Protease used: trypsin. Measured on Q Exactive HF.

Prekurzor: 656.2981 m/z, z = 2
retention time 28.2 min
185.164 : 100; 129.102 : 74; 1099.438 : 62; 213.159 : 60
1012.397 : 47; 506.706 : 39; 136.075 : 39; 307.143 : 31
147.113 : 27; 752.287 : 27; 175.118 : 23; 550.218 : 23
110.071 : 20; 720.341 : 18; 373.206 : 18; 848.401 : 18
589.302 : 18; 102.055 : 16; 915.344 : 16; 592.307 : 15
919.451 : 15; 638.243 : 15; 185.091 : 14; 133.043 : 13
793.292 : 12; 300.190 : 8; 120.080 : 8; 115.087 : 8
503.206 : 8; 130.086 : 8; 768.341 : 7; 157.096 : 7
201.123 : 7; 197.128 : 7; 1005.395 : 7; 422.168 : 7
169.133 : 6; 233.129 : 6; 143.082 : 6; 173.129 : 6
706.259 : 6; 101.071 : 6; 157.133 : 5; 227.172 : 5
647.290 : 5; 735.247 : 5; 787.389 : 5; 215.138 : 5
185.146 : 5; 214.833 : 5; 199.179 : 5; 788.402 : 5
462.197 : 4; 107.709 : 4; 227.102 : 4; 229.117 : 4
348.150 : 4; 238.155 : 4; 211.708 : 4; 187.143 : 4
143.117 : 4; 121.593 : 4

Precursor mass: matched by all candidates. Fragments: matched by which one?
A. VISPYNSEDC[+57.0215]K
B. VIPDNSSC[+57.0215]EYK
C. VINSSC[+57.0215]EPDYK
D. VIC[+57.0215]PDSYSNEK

VISPYNSEDC[+57.0215]K (A).

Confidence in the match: 0.99
Assigned peaks: 102.055 is Imm-E, 129.102 is y_1-H2O, 130.086 is y_1-NH3, 133.043 is Imm-C(cam), 136.075 is Imm-Y, 147.113 is y_1, 157.096 is int. SP-CO, 173.129 is int. IS-CO, 185.091 is int. SP, 185.164 is a_2, 201.123 is int. IS, 213.159 is b_2, 300.190 is b_3, 307.143 is y_2, 422.168 is y_3, 462.197 is int. SPYN, 506.706 is y_8++, 550.218 is y_9++, 638.243 is y_5, 647.290 is precursor-H2O++, 735.247 is y_6-NH3, 752.287 is y_6, 915.344 is y_7, 1012.397 is y_8, 1099.438 is y_9